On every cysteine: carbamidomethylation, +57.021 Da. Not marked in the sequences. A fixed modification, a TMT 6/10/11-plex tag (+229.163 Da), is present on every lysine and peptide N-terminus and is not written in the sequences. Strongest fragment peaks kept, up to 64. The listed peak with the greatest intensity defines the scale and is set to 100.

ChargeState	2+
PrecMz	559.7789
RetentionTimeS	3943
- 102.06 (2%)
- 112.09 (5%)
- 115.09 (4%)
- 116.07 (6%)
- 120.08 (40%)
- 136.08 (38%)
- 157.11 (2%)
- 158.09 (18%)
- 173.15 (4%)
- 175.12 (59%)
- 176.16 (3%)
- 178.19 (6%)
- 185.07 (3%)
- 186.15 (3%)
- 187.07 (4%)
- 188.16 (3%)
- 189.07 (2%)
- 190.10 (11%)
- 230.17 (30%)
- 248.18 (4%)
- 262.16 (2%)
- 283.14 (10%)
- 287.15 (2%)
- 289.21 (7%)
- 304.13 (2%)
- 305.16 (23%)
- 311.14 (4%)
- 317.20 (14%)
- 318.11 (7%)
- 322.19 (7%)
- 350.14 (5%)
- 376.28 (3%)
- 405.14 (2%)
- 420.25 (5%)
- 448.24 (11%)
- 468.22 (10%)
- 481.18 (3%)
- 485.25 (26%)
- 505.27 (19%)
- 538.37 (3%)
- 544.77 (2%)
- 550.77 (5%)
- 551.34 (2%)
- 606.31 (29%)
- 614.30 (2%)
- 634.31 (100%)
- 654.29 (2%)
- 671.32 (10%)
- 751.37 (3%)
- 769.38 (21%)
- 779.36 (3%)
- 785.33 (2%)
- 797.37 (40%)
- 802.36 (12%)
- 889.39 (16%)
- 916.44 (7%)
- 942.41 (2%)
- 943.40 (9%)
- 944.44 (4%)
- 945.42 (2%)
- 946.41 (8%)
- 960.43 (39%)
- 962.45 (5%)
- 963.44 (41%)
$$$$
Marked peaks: immonium E at 102.06, immonium R-NH3 at 112.09, immonium F at 120.08, immonium Y at 136.08, y1-H2O at 157.11, y1-NH3 at 158.09, y1 at 175.12, GE internal at 187.07, MG internal at 189.07, cleaved tag at 230.17, YF-CO internal at 283.14, a1 at 289.21, y2-NH3 at 305.16, YF internal at 311.14, b1 at 317.20, MGE internal at 318.11, y2 at 322.19, GEY internal at 350.14, a2 at 420.25, b2 at 448.24, y3-NH3 at 468.22, MGEY internal at 481.18, y3 at 485.25, b3 at 505.27, precursor-H2O++ at 550.77, a4 at 606.31, y4 at 614.30, b4 at 634.31, y5-NH3 at 654.29, y5 at 671.32, a5 at 769.38, b5-H2O at 779.36, y6-NH3 at 785.33, b5 at 797.37, y6 at 802.36, a6 at 916.44, b6 at 944.44
Peptide call: SMGEYFR
P(correct): 0.99
Precursor error: +0.3 ppm
Bond coverage: 6 of 6
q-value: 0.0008
Organism: Homo sapiens
Specificity: one end was not made by the enzyme
Order not shown by the fragments: none

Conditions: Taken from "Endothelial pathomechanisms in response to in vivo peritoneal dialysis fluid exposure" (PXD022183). Sample: Homo sapiens. The study examines how exposure to conventional glucose-based peritoneal dialysis fluid changes the proteome of peritoneal vascular endothelium. Omental arterioles were micro-dissected from biopsies of children on peritoneal dialysis and of age-matched controls with normal renal function, then compared by TMT multiplexed proteomics; a parallel in vitro endothelial cell model tested dialysis fluid with and without alanyl-glutamine. Digest: trypsin. The spectra come from Q Exactive, and fragmentation was by HCD.